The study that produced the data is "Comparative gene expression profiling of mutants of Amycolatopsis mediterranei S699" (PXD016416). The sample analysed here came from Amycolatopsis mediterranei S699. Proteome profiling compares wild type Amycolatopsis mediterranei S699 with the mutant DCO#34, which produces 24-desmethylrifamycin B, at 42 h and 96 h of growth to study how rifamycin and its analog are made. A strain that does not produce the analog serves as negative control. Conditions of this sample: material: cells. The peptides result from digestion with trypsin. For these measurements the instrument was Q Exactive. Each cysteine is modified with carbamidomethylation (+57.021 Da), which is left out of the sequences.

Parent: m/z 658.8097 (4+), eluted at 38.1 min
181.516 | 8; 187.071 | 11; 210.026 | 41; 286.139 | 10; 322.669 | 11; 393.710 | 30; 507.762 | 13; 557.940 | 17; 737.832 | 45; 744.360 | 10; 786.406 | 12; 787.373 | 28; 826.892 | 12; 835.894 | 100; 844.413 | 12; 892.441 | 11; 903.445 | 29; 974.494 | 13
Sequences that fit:
  M(+15.99)TAANNTEIPVETDDIDHFGNRR [high]
Modified residues: oxidation on M1
Elemental formula: C108H170N34O41S
Calculated monoisotopic mass: 2631.1983 Da
Error: +4.3 ppm
Share of listed intensity explained: 61%
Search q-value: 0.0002
Protein: DNA-directed RNA polymerase subunit beta (rpoB, Q9L637)
Protein positions: 346-368
Neutral mass: 2631.210 Da
Identified fragments: 393.710 -> y6 2+ | 507.762 -> y8 2+ | 737.832 -> y12 2+ | 786.406 -> y6 | 787.373 -> y13 2+ | 826.892 -> y14-H2O 2+ | 835.894 -> y14 2+ | 892.441 -> y15 2+